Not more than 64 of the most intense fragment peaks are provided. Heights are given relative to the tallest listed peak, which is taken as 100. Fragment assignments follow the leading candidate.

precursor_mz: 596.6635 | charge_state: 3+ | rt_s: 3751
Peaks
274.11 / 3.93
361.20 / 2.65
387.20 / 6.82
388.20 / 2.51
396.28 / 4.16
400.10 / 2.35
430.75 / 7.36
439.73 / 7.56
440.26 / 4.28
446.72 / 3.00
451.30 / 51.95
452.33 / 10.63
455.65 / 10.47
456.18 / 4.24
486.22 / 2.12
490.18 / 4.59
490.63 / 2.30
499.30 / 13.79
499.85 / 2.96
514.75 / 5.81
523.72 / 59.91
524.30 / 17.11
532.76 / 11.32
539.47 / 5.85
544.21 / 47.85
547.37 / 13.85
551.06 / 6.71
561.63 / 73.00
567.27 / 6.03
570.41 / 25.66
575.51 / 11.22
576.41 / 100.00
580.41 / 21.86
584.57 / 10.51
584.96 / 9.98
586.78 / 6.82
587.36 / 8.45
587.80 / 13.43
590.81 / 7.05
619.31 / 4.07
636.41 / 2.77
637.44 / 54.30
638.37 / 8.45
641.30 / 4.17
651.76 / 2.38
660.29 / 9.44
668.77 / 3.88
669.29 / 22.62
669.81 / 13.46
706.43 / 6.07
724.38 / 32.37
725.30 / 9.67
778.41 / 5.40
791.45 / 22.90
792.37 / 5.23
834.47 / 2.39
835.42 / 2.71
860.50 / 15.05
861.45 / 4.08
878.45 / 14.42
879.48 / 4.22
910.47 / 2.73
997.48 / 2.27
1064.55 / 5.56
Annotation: 451.30 -> y1; 580.41 -> y2; 637.44 -> y3; 724.38 -> y4; 910.47 -> y5; 455.65 -> y5(2+); 997.48 -> y6; 499.30 -> y6(2+); 791.45 -> b6; 396.28 -> b6(2+); 878.45 -> b7; 439.73 -> b7(2+); 1064.55 -> b8; 532.76 -> b8(2+); 576.41 -> b9(2+); 669.29 -> b11(2+); 706.43 -> y4-H2O; 387.20 -> b6-H2O(2+); 860.50 -> b7-H2O; 430.75 -> b7-H2O(2+); 523.72 -> b8-H2O(2+); 567.27 -> b9-H2O(2+); 660.29 -> b11-H2O(2+) or b5-H2O; 452.33 -> y1 13C; 638.37 -> y3 13C; 725.30 -> y4 13C; 792.37 -> b6 13C; 861.45 -> b7-H2O 13C; 879.48 -> b7 13C
Top hit: (+304.21)-GTGASISWSGEK(+304.21), 0.99
Elemental formula: C66[13C]14H128N16[15N]4O25
Theoretical neutral mass: 1786.9711 Da
Mass error: -1.3 ppm
Cleavages seen: 6 of 11
Species: Streptomyces formicae

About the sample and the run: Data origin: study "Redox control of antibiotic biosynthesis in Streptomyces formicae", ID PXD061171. Species of origin: Streptomyces formicae. The sample: material: whole-cell biomass; medium: SFM agar; time: 5 days growth. Protein digestion was performed with trypsin. The spectra come from Orbitrap Eclipse, and fragmentation was by CID. The fragment scans are low resolution (about ±0.5 m/z).